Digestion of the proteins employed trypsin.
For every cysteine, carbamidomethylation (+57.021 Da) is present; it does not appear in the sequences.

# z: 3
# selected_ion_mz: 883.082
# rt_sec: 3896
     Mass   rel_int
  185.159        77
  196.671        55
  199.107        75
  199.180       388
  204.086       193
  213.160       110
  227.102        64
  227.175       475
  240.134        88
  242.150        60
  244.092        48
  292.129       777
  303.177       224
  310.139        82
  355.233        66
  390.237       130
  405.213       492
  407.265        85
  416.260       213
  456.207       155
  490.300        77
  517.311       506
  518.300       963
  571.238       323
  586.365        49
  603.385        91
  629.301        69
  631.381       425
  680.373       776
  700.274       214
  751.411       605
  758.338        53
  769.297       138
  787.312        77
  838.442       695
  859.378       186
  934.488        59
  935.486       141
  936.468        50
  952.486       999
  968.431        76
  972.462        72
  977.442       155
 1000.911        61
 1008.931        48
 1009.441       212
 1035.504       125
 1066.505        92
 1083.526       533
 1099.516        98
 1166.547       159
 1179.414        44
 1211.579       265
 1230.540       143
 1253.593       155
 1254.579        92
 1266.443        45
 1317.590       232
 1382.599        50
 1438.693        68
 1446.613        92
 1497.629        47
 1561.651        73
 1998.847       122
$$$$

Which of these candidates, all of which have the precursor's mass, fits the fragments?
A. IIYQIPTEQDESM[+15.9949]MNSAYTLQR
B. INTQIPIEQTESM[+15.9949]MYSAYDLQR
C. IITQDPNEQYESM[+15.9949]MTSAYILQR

IIYQIPTEQDESM[+15.9949]MNSAYTLQR, option A. The counts of b and y ions that match are 17 for A, 2 for B and 3 for C.

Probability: 0.90
Next best: IIYQIPTEQDESMM[+15.9949]NSAYTLQR (prob. 0.05)
Peak annotations for the first candidate: PT internal = 199.107, a2+ = 199.180, b2+ = 227.175, QI internal = 242.150, QD internal = 244.092, YQ internal = 292.129, y2+ = 303.177, b3+ = 390.237, IYQ internal = 405.213, y3+ = 416.260, PTEQ internal = 456.207, a4+ = 490.300, y4+ = 517.311, b4+ = 518.300, PTEQD internal = 571.238, a5+ = 603.385, b5+ = 631.381, y5+ = 680.373, PTEQDE internal = 700.274, y6+ = 751.411, y7+ = 838.442, y8-H2O+ = 934.488, y8+ = 952.486, y17++ = 1008.931, y9-NH3+ = 1066.505, y9+ = 1083.526, y10+ = 1230.540, y11-CH4SO+ = 1253.593, y11+ = 1317.590, y12+ = 1446.613, y13+ = 1561.651, y17-H2O+ = 1998.847